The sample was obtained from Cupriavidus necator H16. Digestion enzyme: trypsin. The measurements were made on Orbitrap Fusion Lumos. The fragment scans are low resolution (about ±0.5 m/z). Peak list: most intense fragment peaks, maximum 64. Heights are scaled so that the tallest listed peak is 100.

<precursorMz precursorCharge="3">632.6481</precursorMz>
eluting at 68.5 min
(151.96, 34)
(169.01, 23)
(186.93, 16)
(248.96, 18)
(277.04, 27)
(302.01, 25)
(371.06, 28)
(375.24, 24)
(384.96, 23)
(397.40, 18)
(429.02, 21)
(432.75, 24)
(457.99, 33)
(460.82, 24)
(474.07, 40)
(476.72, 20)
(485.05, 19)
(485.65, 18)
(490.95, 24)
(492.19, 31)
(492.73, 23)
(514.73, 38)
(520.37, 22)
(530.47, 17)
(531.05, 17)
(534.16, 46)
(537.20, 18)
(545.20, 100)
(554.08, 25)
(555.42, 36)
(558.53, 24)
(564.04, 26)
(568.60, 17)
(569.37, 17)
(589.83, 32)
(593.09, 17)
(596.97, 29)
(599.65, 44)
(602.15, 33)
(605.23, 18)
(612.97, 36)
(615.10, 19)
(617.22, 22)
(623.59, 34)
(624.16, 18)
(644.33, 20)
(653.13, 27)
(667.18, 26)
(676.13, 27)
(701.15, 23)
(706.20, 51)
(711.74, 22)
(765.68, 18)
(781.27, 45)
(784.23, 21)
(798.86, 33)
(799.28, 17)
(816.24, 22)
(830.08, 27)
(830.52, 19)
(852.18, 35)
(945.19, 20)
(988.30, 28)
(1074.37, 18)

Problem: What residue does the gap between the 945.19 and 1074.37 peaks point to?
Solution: The gap equals 129.18 and corresponds to glutamate (E), which has a residue mass of 129.04.

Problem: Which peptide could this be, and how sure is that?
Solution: GPM(+15.99)LAHKAEDEGVAVAER (very high)

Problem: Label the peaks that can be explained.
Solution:
mz,ion
302.01,b3
375.24,y3
474.07,y4
534.16,b10++
545.20,y5
605.23,b6-H2O
644.33,y6
676.13,b13++
701.15,y7
706.20,y13++
711.74,b14++
945.19,y9
1074.37,y10

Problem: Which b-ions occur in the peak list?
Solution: b3, b10, b13 and b14.